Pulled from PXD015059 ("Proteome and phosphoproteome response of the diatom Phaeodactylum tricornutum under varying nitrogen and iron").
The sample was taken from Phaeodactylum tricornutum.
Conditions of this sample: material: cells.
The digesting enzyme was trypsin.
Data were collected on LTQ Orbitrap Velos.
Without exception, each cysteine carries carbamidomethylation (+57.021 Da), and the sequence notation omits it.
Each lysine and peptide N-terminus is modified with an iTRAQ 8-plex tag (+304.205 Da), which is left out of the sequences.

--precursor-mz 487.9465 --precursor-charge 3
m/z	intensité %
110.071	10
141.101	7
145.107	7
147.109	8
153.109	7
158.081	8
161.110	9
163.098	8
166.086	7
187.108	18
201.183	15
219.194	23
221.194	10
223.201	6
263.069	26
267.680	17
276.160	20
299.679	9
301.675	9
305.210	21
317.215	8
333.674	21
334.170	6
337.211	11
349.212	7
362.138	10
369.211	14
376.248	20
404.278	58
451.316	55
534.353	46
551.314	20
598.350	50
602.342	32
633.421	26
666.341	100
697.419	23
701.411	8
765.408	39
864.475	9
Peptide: VM(ox)DVVM(ox)K
Reliability: firm
Mods: oxidation on M2 and oxidation on M6; Molecular formula: C49[13C]14H112N14[15N]2O18S2; Calculated mass: 1460.8192 Da; Mass error: -1.1 ppm; Matched intensity: 70%; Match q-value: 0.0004; Protein match: Aspartate/glutamate/uridylate kinase domain-containing protein (PTTT1_LOCUS14960, A0A8J9SSZ9); Residues: 1-7; Measured neutral mass: 1460.818 Da
Fragment assignments: 451.316 y(1) | 598.350 y(2) | 299.679 y(2)^2+ | 697.419 y(3) | 349.212 y(3)^2+ | 404.278 b(1) | 551.314 b(2) | 666.341 b(3) | 765.408 b(4) | 864.475 b(5) | 534.353 y(2)-CH4SO | 267.680 y(2)-CH4SO^2+ | 633.421 y(3)-CH4SO | 317.215 y(3)-CH4SO^2+ | 602.342 b(3)-CH4SO | 701.411 b(4)-CH4SO | 263.069 int. M(ox)D | 362.138 int. M(ox)DV | 305.210 intact tag